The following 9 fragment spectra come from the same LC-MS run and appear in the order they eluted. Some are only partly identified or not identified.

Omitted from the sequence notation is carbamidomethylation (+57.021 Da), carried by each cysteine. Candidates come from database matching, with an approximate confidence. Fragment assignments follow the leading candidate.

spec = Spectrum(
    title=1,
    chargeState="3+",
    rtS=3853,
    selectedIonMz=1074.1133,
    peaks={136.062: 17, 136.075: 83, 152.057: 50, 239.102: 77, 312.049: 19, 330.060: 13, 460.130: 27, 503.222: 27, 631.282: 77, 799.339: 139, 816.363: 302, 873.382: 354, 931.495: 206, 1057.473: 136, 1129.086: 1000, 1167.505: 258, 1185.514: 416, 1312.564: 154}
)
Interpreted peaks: 239.10 y2, 503.22 b5, 631.28 b6, 816.36 b9, 873.38 b10, 1057.47 b12, 1185.51 b13, 799.34 b9-NH3, 1167.51 b13-H2O, 1312.56 b15-NH3, 460.13 int DNDD, 136.08 immonium Y
Suggested sequence: FPSGNQGGAGPSQGSGGGTGGSVYTEDNDDDLYG
Reliability: toss-up, 60%
Close rivals: -

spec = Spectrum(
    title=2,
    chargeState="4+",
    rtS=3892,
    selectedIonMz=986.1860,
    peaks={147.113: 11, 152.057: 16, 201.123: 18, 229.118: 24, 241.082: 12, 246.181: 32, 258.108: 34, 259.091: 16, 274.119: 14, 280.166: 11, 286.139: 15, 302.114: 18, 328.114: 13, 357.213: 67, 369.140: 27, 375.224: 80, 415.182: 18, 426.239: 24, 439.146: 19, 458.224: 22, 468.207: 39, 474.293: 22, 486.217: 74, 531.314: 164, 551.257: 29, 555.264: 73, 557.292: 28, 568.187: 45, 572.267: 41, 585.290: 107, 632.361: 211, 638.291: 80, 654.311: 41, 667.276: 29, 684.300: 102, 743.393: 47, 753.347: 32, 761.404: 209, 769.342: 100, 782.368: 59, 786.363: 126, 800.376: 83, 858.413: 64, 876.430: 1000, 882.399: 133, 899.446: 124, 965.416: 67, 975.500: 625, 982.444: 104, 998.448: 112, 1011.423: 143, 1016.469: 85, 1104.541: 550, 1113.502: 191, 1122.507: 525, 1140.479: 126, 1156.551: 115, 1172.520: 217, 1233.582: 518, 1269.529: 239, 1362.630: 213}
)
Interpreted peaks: none made
Suggested sequence: unknown

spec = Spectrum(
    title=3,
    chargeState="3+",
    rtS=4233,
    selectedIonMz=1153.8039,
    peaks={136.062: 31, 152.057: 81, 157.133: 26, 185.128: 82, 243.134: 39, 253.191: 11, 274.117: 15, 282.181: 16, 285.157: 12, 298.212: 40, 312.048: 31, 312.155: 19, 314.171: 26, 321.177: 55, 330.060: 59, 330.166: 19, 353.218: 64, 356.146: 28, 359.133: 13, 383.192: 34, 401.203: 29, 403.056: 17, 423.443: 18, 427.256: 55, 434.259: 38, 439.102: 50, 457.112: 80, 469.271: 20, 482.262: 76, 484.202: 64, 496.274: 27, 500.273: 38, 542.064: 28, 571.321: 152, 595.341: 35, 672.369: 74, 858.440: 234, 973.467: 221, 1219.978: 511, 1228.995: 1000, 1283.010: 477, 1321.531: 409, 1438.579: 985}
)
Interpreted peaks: 321.18 y3, 434.26 y4, 571.32 y5, 672.37 y6, 858.44 y7, 973.47 y8, 185.13 b2, 298.21 b3, 427.26 b4, 496.27 b5-H2O, 595.34 b6-H2O, 157.13 a2
Suggested sequence: IALESVGQPEEQM(ox)ESGNCS(ph)GGDDDWTHLSSK
Reliability: toss-up, 40%
Close rivals: IALESVGQPEEQM(ox)ES(ph)GNCSGGDDDWTHLSSK (long shot, 35%); IALES(ph)VGQPEEQM(ox)ESGNCSGGDDDWTHLSSK (long shot, 15%)

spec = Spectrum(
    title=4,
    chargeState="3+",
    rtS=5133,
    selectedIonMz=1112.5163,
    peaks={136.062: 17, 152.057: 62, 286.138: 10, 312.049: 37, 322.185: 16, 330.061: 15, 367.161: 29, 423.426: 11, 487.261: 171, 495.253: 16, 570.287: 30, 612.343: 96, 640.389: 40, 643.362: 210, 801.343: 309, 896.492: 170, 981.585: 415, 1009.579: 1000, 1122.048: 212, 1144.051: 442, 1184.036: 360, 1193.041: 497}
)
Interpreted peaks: 487.26 y5, 612.34 b6, 896.49 b9, 1009.58 b10, 981.59 a10, 286.14 int LGD, 367.16 int PPGD
Suggested sequence: RVALGDGVQLPPGDYSTT(ph)PGGTLFSTT(ph)PGGTR
Reliability: long shot, 10%
Close rivals: RVALGDGVQLPPGDYSTTPGGTLFS(ph)TT(ph)PGGTR (long shot, 5%); RVALGDGVQLPPGDYSTT(ph)PGGTLFS(ph)TTPGGTR (long shot, 5%); RVALGDGVQLPPGDYS(ph)TTPGGTLFSTT(ph)PGGTR (long shot, 5%)

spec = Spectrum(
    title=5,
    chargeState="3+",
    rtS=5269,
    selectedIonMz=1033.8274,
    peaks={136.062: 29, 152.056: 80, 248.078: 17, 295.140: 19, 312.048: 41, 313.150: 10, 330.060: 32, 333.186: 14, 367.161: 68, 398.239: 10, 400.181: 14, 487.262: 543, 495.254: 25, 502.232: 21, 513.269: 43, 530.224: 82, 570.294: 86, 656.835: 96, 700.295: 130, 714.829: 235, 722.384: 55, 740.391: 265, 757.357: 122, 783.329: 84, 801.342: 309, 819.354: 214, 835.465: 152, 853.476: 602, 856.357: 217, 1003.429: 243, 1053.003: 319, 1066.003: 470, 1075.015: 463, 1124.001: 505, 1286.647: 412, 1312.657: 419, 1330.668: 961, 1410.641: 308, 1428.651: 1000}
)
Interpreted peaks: 333.19 y3, 487.26 y5, 856.36 y8, 1003.43 y9, 1428.65 y14, 714.83 y14++, 1124.00 y22++, 513.27 b6, 740.39 b8, 853.48 b9, 570.29 y6-H3PO4, 1330.67 y14-H3PO4, 1410.64 y14-H2O, 1075.02 y22-H3PO4++, 495.25 b6-H2O, 722.38 b8-H2O, 835.47 b9-H2O, 313.15 int TPGG, 367.16 int PPGD, 398.24 int GVQL, 400.18 int DGVQ, 530.22 int PPGDY
Suggested sequence: VALGDGVQLPPGDYSTTPGGTLFSTT(ph)PGGTR
Reliability: likely, 70%
Close rivals: VALGDGVQLPPGDYSTTPGGTLFS(ph)TTPGGTR (long shot, 10%)

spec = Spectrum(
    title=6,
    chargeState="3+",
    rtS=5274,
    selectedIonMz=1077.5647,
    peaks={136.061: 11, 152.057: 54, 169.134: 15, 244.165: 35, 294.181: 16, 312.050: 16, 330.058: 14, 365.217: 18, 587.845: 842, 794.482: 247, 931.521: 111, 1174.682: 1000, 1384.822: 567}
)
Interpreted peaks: 244.17 y2, 794.48 y8, 1174.68 y12, 587.85 y12++, 1384.82 y14, 294.18 int PVP, 365.22 int PAPV
Suggested sequence: SADTPSAPS(ph)PPPTPAPVPVPLPPSVPAPVSVPK
Reliability: long shot, 20%
Close rivals: SADTPSAPSPPPT(ph)PAPVPVPLPPSVPAPVSVPK (long shot, 10%); SADT(ph)PSAPSPPPTPAPVPVPLPPSVPAPVSVPK (long shot, 10%); S(ph)ADTPSAPSPPPTPAPVPVPLPPSVPAPVSVPK (long shot, 10%)

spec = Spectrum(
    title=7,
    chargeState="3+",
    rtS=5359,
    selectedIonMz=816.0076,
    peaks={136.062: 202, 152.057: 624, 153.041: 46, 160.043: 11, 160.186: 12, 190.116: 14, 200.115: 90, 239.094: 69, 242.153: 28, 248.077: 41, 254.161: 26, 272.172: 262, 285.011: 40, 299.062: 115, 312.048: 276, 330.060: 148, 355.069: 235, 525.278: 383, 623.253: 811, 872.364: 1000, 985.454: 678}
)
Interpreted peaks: none made
Suggested sequence: no reliable match

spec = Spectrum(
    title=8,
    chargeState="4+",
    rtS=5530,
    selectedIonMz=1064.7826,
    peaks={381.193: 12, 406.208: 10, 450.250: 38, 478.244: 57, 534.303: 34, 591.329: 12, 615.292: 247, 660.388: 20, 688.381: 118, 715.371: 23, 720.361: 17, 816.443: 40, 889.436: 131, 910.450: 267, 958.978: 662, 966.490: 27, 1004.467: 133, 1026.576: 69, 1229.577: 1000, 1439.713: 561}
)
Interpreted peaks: none made
Suggested sequence: unassigned

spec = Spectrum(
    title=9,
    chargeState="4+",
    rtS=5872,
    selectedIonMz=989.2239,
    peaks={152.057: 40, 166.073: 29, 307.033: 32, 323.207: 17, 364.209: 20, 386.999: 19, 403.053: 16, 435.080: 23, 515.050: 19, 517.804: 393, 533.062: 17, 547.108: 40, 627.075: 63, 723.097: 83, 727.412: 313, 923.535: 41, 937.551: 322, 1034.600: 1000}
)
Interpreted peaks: none made
Suggested sequence: unassigned

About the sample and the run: Biological source: Mus musculus. The study asks how beta3-integrin on mural cells (pericytes) controls paracrine crosstalk with tumor cells. Phosphoproteomes were compared between wild-type and beta3-integrin-null pericytes, and between B16F0 melanoma cells treated for 24 hours with conditioned medium from wild-type or beta3-integrin-null pericytes. Sample conditions: extract: TiO2 phosphopeptide enrichment. Peptides were generated by digestion with trypsin. The experiment used Q Exactive Plus as its mass spectrometer.